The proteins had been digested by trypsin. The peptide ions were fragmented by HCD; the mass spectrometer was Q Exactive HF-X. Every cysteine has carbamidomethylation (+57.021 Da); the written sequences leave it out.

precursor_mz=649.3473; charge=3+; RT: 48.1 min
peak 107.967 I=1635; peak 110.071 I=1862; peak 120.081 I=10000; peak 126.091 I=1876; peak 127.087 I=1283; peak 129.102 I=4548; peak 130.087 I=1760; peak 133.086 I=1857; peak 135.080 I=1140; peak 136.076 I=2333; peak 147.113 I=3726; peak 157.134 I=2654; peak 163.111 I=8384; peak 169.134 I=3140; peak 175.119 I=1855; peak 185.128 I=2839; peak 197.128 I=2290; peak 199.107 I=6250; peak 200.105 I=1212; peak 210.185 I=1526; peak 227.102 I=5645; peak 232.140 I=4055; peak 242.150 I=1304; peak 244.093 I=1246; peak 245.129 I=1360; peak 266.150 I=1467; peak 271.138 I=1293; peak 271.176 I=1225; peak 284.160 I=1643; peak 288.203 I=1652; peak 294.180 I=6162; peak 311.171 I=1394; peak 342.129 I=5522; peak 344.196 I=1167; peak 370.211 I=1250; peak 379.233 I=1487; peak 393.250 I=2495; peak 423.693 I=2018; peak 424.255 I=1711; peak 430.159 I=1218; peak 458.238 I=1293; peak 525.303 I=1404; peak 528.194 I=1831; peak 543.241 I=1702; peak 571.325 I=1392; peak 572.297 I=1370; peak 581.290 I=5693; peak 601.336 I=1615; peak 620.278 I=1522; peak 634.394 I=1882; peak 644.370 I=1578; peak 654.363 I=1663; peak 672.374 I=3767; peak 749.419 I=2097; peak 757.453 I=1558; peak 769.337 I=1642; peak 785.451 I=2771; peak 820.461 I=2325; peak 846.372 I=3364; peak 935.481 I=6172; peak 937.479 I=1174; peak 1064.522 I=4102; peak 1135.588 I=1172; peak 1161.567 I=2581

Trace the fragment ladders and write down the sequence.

Taking the precursor at m/z 649.3473 with its charge of 3+, we get a neutral mass of 1945.020 Da.

Series: y; read from: C-terminus; start: water plus a proton (19.018):
y1 147.113: +128.095 = K
y2 294.180: +147.067 = F
y3 393.250: +99.070 = V
y5 634.394: +241.144 = a gap that could be L/I + Q
y6 749.419: +115.025 = D
y7 820.461: +71.042 = A
y8 935.481: +115.020 = D
y9 1064.522: +129.041 = E
y10 1161.567: +97.045 = P
Step from the final y ion to the whole peptide (MH+): 784.46 = residues left unassigned

b series | from N-terminus | start H+ (1.007):
b2 245.129: +244.122 = a gap that could be F + P, or L/I + M
b3 344.196: +99.067 = V
b? 601.336: +257.140 = a gap that could be E + K, or R + T
b? 672.374: +71.038 = A
b? 785.451: +113.077 = L/I

Putting the steps together: (244.122 Da)V(257.140 Da)ALPEDAD(241.144 Da)VFK. This is not a full sequence. Leu and Ile weigh the same, so both are written L.

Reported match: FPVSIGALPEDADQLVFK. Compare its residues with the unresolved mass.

244.122 Da is FP, whose residues add up to 244.121.
257.140 Da is SIG, whose residues add up to 257.138.
241.144 Da is QL, whose residues add up to 241.143.
The peptide's calculated mass is 1945.020 Da.

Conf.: 0.99
Assigned peaks:
F immonium	120.081
y1-H2O	129.102
y1-NH3	130.087
y1	147.113
y3++	197.128
int. IGA	242.150
b2	245.129
int. PVS-H2O	266.150
int. PVS	284.160
y2	294.180
int. PED	342.129
b3	344.196
y3	393.250
int. DADQ	430.159
int. PVSIGA	525.303
int. PEDAD	528.194
y10-H2O++	572.297
y10++	581.290
b6	601.336
y5	634.394
b7-H2O	654.363
b7	672.374
y6	749.419
b8	785.451
y7	820.461
y8	935.481
y9	1064.522
y10	1161.567